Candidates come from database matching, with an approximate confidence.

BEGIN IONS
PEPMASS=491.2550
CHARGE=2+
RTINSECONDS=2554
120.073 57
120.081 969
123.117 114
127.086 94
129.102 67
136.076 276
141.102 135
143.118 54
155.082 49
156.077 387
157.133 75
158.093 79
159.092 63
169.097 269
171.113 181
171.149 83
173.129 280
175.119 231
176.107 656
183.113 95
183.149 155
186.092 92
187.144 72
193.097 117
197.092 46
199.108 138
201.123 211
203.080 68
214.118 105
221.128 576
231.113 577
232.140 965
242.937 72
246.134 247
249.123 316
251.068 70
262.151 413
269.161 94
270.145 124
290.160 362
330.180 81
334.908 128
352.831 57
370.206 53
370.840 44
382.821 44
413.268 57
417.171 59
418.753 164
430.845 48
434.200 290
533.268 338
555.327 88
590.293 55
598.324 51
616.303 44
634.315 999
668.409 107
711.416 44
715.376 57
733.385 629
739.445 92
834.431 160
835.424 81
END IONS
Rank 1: FTVTVSDGR
Probability: 99%
PTMs: none; Chemical formula: C42H68N12O15; Precursor mass error: +2.8 ppm; Matched intensity: 54%; Bonds covered: 7 of 8; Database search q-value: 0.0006; Order not fixed by the main ion series: S6-D7
Fragment ions: 175.119 is y1, 232.140 is y2, 434.200 is y4, 533.268 is y5, 634.315 is y6, 733.385 is y7, 834.431 is y8, 249.123 is b2, 158.093 is y1-NH3, 417.171 is y4-NH3, 616.303 is y6-H2O, 715.376 is y7-H2O, 231.113 is b2-H2O, 330.180 is b3-H2O, 221.128 is a2, 173.129 is int. TV-CO, 183.113 is int. TV-H2O, 201.123 is int. TV, 120.081 is Imm-F

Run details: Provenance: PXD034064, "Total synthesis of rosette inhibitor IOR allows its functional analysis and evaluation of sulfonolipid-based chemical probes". enzyme=trypsin.